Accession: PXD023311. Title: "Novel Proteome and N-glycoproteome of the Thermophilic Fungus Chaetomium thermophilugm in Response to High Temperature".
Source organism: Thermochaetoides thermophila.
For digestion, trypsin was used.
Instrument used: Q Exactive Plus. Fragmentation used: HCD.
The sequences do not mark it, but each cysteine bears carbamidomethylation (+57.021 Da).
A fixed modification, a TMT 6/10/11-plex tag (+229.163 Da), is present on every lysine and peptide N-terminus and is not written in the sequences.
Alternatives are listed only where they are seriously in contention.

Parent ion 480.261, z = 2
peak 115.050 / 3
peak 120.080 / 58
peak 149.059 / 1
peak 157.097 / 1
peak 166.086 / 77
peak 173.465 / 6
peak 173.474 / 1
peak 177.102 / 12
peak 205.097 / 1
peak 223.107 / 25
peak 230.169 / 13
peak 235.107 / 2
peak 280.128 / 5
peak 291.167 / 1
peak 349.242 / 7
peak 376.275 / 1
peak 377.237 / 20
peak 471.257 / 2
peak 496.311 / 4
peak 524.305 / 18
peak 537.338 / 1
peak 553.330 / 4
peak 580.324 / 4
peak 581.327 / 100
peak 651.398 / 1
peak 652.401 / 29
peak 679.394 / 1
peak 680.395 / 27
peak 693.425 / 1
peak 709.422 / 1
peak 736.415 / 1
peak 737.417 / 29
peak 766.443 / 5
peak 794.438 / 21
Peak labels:
166.086 → y1
223.107 → y2
280.128 → y3
377.237 → b1
524.305 → b2
581.327 → b3
680.395 → b4
737.417 → b5
794.438 → b6
205.097 → y2-18
349.242 → a1
496.311 → a2
553.330 → a3
652.401 → a4
709.422 → a5
766.443 → a6
471.257 → precursor-18^2
115.050 → internal-GG
157.097 → internal-GV
120.080 → immonium F
230.169 → intact tag
Leading candidate: FFGVGGF
Reliability: 99%
Not ruled out: none close
Formula: C46[13C]4H67N8[15N]O10
Share of listed intensity explained: 93%
Backbone bonds with an ion: 6 of 6
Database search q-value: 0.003
Protein: J domain-containing protein (CTHT_0047810, G0SAU4)
Species: Chaetomium thermophilum
Measured neutral mass: 958.507 Da